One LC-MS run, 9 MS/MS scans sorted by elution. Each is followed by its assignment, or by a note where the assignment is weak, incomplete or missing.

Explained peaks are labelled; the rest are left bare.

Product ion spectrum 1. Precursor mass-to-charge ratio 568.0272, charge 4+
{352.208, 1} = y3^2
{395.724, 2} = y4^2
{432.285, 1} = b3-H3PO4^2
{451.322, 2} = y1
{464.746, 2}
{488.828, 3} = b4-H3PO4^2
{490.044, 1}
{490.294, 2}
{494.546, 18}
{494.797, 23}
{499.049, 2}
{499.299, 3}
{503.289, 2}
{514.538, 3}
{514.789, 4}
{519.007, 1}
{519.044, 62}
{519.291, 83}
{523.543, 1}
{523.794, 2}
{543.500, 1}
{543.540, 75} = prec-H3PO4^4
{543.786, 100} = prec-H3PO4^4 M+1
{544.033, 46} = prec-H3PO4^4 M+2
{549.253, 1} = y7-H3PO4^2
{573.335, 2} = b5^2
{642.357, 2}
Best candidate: (+304.21)-K(+304.21)GS(+79.97)IAS(+79.97)S(+79.97)SHDK(+304.21) - 40%; else (+304.21)-K(+304.21)GS(+79.97)IASS(+79.97)S(+79.97)HDK(+304.21) - 20%; else (+304.21)-K(+304.21)GS(+79.97)IAS(+79.97)SS(+79.97)HDK(+304.21) - 15%
Too few site-determining ions to place the modification firmly.

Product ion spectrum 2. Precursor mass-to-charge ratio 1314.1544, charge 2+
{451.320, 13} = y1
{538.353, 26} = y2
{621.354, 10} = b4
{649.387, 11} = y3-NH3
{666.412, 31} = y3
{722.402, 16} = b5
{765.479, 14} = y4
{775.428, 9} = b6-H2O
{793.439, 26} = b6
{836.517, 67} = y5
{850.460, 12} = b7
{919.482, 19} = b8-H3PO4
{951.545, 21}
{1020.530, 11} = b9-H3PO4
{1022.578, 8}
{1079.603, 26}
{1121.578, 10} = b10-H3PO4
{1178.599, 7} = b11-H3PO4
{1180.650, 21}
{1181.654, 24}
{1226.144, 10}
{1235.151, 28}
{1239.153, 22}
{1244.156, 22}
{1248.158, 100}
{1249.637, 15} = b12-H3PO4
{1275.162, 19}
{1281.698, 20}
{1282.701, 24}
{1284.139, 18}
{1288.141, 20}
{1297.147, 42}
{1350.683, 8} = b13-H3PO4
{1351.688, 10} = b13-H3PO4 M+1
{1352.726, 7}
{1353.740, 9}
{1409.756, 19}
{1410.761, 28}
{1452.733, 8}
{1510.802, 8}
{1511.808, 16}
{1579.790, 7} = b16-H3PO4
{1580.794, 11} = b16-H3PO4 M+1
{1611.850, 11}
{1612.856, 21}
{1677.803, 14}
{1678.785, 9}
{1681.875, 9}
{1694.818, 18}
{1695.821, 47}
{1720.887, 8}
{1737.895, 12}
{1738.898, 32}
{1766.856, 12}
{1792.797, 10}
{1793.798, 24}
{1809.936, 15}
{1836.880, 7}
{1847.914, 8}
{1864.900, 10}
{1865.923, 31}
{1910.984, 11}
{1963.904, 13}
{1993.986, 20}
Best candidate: (+304.21)-GASTTAGS(+79.97)TTGATTGANAVQSK(+304.21) - 60%; else (+304.21)-GASTTAGSTT(+79.97)GATTGANAVQSK(+304.21) - 15%; else (+304.21)-GASTTAGST(+79.97)TGATTGANAVQSK(+304.21) - 15%
Too few site-determining ions to place the modification firmly.

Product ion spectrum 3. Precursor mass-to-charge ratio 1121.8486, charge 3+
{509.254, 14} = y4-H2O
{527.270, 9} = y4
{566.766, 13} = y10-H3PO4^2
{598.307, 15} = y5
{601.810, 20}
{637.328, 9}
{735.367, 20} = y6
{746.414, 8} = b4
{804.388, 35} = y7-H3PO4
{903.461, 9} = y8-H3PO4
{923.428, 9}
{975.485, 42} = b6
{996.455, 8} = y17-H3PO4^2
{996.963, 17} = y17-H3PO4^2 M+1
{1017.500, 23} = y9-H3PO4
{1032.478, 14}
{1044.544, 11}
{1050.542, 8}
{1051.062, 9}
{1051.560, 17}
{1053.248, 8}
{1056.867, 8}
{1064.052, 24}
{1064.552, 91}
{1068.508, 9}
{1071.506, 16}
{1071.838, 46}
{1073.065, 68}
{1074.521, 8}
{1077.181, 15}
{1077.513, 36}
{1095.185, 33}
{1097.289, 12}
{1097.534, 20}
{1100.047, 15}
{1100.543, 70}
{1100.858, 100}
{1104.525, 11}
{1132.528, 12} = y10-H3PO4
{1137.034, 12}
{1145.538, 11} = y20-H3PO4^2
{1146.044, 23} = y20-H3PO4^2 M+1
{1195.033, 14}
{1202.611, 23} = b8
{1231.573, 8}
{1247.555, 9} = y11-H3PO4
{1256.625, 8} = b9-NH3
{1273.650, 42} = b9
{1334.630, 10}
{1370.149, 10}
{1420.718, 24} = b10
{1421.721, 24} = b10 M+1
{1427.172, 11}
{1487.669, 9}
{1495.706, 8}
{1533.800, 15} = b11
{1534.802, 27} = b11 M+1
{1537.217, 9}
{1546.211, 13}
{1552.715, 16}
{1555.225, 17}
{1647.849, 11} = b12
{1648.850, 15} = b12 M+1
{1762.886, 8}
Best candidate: (+304.21)-NVNNNDNLAFLNNQQDDNVS(+79.97)HANHTR selected as M+1 - 50%; else (+304.21)-NVNNNDNLAFLNN(+0.98)QQDDNVS(+79.97)HANHTR - 30%; else (+304.21)-NVNNNDNLAFLN(+0.98)NQQDDNVS(+79.97)HANHTR - 10%; else (+304.21)-NVNNNDNLAFLNNQQ(+0.98)DDNVS(+79.97)HANHTR - 5%
Either deamidation, or the instrument picked a heavier isotope.

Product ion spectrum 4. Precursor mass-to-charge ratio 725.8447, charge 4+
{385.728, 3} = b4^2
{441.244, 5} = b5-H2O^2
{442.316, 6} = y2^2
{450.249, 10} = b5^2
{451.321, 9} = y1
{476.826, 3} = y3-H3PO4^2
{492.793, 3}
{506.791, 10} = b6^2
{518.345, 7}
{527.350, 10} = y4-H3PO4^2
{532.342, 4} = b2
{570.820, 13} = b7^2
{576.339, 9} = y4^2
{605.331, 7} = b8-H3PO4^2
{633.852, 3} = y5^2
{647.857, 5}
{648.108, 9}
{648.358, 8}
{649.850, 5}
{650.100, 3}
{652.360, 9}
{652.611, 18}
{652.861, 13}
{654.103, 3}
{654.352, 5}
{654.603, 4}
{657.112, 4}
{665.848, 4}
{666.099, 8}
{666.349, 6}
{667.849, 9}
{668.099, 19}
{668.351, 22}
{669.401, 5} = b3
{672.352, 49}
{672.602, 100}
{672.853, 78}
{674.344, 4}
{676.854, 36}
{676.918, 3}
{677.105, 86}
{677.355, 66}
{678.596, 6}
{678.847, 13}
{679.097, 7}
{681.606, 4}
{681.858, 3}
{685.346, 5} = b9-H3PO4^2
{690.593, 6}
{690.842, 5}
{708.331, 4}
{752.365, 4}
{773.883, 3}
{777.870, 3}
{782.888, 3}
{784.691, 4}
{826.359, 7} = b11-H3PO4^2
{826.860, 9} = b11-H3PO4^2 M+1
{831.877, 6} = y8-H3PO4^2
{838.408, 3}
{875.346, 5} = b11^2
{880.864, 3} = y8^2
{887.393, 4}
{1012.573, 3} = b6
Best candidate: (+304.21)-NIHTEIQS(+79.97)C(+57.02)S(+79.97)DTS(+79.97)K(+304.21)K(+304.21) - 90%; else (+304.21)-NIHTEIQS(+79.97)C(+57.02)S(+79.97)DT(+79.97)SK(+304.21)K(+304.21) - 5%
Too few site-determining ions to place the modification firmly.
Residues the ladder does not order: N1-I2, S8-S10, T12-S13

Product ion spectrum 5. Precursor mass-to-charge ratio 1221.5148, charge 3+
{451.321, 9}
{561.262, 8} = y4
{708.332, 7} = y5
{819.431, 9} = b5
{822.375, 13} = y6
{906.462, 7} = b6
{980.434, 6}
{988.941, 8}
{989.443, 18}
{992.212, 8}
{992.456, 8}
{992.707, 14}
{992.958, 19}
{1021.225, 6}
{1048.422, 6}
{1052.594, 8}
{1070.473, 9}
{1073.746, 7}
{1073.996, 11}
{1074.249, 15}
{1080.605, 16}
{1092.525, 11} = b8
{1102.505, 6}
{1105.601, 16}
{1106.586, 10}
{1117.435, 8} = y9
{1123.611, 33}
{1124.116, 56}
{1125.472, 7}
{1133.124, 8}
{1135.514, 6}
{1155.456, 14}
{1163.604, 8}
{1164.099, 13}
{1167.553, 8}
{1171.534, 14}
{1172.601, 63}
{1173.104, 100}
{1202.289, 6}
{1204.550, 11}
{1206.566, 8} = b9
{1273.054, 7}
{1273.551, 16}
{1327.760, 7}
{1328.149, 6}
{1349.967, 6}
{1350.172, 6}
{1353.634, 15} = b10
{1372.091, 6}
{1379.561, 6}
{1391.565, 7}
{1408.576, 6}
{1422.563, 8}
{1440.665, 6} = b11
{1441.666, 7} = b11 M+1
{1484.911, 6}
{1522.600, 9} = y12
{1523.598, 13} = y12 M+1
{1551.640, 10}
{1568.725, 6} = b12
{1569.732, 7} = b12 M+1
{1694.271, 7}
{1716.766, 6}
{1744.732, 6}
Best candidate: (+304.21)-SQNNASGENFSQM(+15.99)NFYNQYS(+79.97)GANFEQER selected as M+1 - 80%; else (+304.21)-SQNNASGENFSQM(+15.99)NFYNQY(+79.97)SGANFEQER selected as M+1 - 5%
Too few site-determining ions to place the modification firmly.

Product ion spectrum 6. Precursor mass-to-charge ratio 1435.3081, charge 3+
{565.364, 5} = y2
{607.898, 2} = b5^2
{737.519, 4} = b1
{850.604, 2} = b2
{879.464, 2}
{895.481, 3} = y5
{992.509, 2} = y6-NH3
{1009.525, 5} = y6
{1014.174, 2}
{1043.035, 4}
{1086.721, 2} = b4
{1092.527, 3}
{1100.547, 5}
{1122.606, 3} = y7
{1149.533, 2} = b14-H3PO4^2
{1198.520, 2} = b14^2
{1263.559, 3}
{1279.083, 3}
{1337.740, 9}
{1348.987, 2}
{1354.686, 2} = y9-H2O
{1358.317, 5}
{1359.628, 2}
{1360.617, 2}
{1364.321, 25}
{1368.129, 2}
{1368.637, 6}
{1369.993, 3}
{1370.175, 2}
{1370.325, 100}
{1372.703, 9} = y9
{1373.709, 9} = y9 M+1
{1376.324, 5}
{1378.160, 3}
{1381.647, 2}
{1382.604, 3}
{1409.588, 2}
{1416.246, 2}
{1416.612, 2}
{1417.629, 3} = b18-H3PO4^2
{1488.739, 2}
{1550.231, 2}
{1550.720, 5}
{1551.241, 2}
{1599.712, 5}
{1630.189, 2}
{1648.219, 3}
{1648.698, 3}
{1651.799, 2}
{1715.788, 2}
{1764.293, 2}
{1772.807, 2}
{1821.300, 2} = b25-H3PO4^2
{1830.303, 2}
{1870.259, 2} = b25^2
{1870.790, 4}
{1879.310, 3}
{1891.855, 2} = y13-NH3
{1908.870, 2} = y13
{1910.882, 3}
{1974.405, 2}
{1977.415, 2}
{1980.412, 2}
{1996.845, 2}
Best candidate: (+304.21)-K(+304.21)IHVQS(+79.97)S(+79.97)EDEN(+0.98)EDDEEYDSYINTNDNK(+304.21) - 65%; else (+304.21)-K(+304.21)IHVQS(+79.97)S(+79.97)EDENEDDEEYDSYINTNDNK(+304.21) selected as M+1 - 15%
Either deamidation, or the instrument picked a heavier isotope.

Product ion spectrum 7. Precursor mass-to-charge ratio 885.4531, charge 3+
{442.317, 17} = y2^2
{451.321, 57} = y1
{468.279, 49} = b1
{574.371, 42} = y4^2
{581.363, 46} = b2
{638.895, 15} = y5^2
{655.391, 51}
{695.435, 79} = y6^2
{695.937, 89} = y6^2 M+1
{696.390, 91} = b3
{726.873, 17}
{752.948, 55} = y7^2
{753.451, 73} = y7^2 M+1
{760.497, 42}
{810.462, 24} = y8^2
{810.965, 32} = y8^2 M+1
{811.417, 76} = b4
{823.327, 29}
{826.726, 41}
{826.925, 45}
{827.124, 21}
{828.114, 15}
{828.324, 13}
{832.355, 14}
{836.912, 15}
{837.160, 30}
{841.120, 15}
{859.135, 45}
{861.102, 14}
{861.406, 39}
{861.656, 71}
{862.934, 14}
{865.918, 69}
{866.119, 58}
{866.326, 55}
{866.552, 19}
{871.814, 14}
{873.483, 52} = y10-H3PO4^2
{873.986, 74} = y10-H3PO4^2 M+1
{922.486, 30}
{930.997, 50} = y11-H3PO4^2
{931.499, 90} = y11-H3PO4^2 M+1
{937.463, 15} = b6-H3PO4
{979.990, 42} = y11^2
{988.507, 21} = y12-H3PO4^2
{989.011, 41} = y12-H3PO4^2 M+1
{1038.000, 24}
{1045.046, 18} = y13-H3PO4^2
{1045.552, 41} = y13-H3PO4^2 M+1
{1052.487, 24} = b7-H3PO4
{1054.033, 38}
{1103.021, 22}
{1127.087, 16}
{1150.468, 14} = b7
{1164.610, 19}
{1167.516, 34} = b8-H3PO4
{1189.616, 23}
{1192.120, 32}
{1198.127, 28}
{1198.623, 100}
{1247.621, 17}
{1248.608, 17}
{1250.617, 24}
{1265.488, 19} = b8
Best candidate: (+304.21)-YIN(+0.98)DGS(+79.97)DDLETYK(+304.21)K(+304.21) - 90%
Residues the ladder does not order: G5-S6, T11-Y12

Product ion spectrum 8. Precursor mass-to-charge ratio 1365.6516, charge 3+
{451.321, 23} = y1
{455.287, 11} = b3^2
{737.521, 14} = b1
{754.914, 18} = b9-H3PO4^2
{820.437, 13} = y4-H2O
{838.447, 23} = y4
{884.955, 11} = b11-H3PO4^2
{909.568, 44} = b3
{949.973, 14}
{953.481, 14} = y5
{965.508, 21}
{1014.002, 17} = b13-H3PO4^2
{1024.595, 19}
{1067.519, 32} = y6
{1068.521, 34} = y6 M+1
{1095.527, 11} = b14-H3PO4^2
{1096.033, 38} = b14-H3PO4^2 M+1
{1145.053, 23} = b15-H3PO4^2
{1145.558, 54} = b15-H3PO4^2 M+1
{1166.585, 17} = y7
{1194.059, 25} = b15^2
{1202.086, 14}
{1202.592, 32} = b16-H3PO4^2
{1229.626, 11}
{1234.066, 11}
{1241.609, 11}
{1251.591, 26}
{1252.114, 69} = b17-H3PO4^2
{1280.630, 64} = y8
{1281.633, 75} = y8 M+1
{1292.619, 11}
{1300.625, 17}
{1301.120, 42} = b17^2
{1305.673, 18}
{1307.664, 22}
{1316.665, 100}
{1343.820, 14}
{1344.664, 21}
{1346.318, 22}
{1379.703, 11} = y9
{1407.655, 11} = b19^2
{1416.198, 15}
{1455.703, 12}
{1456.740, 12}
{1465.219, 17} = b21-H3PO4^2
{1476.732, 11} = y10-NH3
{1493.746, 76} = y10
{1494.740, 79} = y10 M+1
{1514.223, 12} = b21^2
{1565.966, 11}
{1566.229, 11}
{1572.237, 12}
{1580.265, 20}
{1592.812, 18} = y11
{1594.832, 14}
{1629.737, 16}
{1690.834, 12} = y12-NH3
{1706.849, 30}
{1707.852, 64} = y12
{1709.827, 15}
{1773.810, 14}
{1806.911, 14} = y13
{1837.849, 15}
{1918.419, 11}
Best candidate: (+304.21)-K(+304.21)GDNTS(+79.97)LSDMEEEYVN(+0.98)VNVNVNDEEEK(+304.21) selected as M+1 - 70%; else (+304.21)-K(+304.21)GDNTSLS(+79.97)DMEEEYVNVNVNVNDEEEK(+304.21) selected as M+2 - 5%; else (+304.21)-K(+304.21)GDNTS(+79.97)LSDMEEEYVNVNVNVNDEEEK(+304.21) selected as M+2 - 5%

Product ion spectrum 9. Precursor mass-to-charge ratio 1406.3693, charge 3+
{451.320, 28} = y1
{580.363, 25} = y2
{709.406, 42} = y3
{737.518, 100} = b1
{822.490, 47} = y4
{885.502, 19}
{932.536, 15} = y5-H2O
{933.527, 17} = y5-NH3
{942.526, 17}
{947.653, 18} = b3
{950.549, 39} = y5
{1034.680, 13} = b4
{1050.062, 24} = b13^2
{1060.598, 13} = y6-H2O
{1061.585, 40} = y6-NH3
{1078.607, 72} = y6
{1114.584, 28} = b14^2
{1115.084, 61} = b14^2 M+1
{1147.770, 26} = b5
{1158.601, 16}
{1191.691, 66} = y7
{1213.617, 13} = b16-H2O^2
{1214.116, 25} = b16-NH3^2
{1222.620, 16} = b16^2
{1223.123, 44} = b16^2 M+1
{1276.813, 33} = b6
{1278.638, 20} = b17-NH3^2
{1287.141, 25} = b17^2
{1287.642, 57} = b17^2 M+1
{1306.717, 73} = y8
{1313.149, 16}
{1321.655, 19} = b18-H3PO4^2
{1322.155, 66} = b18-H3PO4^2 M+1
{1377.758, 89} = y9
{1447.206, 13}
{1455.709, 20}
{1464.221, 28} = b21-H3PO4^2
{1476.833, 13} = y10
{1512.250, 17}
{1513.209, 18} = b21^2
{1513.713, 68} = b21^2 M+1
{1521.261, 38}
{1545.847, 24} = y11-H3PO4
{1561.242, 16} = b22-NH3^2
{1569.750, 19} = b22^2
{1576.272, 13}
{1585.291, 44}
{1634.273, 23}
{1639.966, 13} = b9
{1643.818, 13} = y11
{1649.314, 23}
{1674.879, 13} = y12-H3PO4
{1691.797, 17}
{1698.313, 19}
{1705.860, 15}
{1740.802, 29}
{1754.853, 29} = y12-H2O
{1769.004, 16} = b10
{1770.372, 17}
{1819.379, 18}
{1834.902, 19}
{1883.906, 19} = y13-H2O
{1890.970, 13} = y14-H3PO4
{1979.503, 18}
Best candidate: (+304.21)-K(+304.21)PLSIEESFENSEESEES(+79.97)VADIQQLEEK(+304.21) selected as M+1 - 98%
Residues the ladder does not order: P2-L3, E7-F9, N11-E13, S15-E16

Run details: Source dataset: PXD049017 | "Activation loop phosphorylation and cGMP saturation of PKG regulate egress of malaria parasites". Taxonomy: Plasmodium falciparum 3D7. Enzyme: trypsin. Acquisition details: instrument Orbitrap Eclipse, fragmentation CID.